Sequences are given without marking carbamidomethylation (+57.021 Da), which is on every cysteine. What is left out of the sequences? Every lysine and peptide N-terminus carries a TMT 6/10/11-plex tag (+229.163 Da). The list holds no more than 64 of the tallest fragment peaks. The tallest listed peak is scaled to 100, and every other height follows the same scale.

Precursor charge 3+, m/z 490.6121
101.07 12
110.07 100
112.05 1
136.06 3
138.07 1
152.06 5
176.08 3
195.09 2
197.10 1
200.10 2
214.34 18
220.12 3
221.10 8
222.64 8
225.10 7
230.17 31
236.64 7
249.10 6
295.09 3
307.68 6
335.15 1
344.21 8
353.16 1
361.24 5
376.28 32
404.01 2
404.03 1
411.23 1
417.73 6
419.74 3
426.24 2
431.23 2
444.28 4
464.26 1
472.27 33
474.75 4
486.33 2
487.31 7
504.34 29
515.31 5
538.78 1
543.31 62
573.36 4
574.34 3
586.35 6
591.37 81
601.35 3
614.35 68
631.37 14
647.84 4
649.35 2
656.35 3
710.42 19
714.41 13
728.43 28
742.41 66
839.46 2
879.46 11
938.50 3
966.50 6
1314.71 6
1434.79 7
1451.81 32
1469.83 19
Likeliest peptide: NQAAQHSQK
P(correct): 0.99
Alternatives: nothing close
Modifications: only the fixed ones | Chemical formula: C56[13C]8H106N18[15N]2O19 | Calculated mass: 1468.8152 Da | Mass error: -0.5 ppm | Share of listed intensity explained: 81% | Cleavages seen: 8 of 8 | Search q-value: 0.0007
Fragment annotation: 101.07 imm Q; 110.07 imm H; 197.10 HS-CO internal; 200.10 QA internal; 225.10 HS internal; 230.17 cleaved tag; 335.15 QHS-H2O internal; 344.21 b1; 353.16 QHS internal; 376.28 y1; 419.74 y5-H2O++; 431.23 b6-H2O++; 444.28 a2; 464.26 y6++; 472.27 b2; 474.75 b7-H2O++; 486.33 y2-H2O; 487.31 y2-NH3; 504.34 y2; 515.31 a3; 538.78 b8-H2O++; 543.31 b3; 573.36 y3-H2O; 574.34 y3-NH3; 586.35 a4; 591.37 y3; 614.35 b4; 710.42 y4-H2O; 714.41 a5; 728.43 y4; 742.41 b5; 839.46 y5-NH3; 879.46 b6; 938.50 a7; 966.50 b7; 1469.83 precursor

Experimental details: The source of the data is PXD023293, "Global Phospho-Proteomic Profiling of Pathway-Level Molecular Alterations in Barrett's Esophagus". This sample is of Homo sapiens origin. Sample conditions: material: esophageal biopsy; multiplexed: Barrett's esophagus, paired adjacent normal and non-Barrett's control biopsies. The peptides result from digestion with trypsin. Mass spectrometer used: Q Exactive HF-X. Fragment peaks have been charge-reduced to 1+ wherever their charge could be determined.